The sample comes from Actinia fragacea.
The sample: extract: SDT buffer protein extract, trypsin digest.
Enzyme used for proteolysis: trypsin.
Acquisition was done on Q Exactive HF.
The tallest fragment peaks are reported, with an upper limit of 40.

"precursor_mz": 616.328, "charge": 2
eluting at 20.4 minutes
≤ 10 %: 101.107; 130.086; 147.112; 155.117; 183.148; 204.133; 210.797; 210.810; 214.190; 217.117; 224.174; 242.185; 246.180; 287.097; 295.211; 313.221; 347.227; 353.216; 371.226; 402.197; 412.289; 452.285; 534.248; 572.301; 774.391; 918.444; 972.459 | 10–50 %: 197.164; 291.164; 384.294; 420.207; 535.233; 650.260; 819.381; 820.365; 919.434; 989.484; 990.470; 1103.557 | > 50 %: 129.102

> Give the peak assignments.
y1-H2O = 129.102, y10 = 990.470, y8 = 820.365, y3 = 291.164, y5 = 535.233, y9 = 919.434, y4 = 420.207, y11 = 1103.557, y6 = 650.260, a4 = 384.294, y1 = 147.112, a1 = 101.107, b3 = 313.221, y2 = 204.133, a2 = 214.190, b2 = 242.185, b2-H2O = 224.174, b5-NH3 = 452.285, b4 = 412.289, y1-NH3 = 130.086, y4-H2O = 402.197, y10-H2O = 972.459, b3-H2O = 295.211

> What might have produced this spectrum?
* KIAVGIDN[Deamidated]ESGK [very high, 99%]

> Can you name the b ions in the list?
b2, b3 and b4.

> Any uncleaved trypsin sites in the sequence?
Total missed: 1 (after K1).

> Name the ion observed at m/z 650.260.
At m/z 650.260: y6, corresponding to the last 6 residues (DNESGK), charge 1+.

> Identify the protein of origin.
DELTA-actitoxin-Afr1a (B9W5G6), residues 32 to 43.